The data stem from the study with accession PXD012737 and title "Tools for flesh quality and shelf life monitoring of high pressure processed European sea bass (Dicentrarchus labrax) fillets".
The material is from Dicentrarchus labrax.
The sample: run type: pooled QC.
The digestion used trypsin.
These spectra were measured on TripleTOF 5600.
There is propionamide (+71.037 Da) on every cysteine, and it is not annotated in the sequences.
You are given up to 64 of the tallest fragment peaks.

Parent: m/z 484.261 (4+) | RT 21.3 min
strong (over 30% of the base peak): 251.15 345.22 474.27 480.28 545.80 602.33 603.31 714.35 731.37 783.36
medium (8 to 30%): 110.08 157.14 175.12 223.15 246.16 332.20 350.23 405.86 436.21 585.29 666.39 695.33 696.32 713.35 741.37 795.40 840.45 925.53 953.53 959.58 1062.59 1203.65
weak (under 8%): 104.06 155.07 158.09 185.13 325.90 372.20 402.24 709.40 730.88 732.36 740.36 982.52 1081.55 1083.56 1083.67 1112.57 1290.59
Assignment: HLVPLRDQMLQEEVAR - confident
Modified residues: none; Chemical formula: C83H140N26O25S; Cleavages seen: 9 of 15; Stretches of unproven order: H1-L2, P4-Q8, V14-A15
Assigned peaks:
175.12,y1
345.22,y3
474.27,y4
603.31,y5
731.37,y6
251.15,b2
350.23,b3
480.28,b8++
545.80,b9++
1203.65,b10
602.33,b10++
730.88,b12++
795.40,b13++
158.09,y1-NH3
585.29,y5-H2O
713.35,y6-H2O
714.35,y6-NH3
223.15,a2
741.37,int PLRDQM